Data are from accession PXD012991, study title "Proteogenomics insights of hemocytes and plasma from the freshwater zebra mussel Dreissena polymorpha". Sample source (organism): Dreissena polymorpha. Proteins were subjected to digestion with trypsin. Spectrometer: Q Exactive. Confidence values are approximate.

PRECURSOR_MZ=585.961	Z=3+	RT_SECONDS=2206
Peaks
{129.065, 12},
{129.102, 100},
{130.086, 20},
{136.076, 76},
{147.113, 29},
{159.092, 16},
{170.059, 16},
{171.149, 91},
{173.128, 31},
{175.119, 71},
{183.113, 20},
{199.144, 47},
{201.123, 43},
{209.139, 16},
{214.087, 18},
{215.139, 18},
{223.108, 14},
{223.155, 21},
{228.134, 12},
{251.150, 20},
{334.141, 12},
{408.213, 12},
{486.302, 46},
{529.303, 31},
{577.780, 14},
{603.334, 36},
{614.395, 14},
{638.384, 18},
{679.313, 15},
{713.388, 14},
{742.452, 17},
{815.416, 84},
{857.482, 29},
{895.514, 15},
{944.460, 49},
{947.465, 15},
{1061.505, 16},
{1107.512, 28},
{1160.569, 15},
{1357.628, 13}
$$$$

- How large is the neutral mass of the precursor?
  Take the m/z, subtract 1.00728, multiply what remains by 3, and you get 1754.861 Da.

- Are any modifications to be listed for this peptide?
  No reportable modification.

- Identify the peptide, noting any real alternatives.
  VVVTSYYEPDKYHR
Assignment confidence: firm, 99%

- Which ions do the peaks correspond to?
  imm. Y (136.076) | a2 (171.149) | internal-VT-CO (173.128) | y1 (175.119) | internal-VT-H2O (183.113) | b2 (199.144) | internal-VT (201.123) | y6++ (408.213) | y4 (603.334) | y10++ (679.313) | y6 (815.416) | y7 (944.460) | y8 (1107.512) | y10 (1357.628)

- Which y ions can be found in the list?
  y1, y4, y6, y7, y8 and y10.

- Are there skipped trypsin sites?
  1, located after K11.

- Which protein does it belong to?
  Splicing factor U2AF subunit (DPMN_024274, A0A9D4RC58), residues 434 to 447.